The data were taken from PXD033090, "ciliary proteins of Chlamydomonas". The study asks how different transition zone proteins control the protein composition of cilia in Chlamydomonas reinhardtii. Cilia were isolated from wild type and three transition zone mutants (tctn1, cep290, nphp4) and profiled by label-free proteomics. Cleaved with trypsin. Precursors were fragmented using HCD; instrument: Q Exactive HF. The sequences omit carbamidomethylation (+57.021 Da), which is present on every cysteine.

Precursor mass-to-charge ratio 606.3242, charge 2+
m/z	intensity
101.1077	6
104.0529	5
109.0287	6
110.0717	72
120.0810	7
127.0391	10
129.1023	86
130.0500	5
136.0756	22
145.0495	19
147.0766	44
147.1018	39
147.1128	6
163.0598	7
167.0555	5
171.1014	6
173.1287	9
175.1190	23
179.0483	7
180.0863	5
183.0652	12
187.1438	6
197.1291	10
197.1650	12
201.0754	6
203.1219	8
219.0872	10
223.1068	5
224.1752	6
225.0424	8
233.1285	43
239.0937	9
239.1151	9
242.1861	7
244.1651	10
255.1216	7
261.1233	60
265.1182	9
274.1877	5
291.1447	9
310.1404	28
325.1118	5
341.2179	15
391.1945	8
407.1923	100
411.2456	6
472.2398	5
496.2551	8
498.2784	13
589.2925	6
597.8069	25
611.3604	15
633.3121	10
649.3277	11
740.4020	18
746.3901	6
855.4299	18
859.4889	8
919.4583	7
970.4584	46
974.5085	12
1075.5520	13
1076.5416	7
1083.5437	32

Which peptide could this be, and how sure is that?
- KLDDELSHVR | confident

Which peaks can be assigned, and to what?
175.1190 [y1], 274.1877 [y2], 411.2456 [y3], 498.2784 [y4], 611.3604 [y5], 740.4020 [y6], 855.4299 [y7], 970.4584 [y8], 1083.5437 [y9], 242.1861 [b2], 472.2398 [b4], 224.1752 [b2-H2O], 101.1077 [a1], 597.8069 [parent-NH3^2], 110.0717 [imm. H]
Likely interfering peptide: HTDLLHSYAR (2+), giving 239.1151 [b2], 633.3121 [y5], 746.3901 [y6], 974.5085 [y8], 1075.5520 [y9]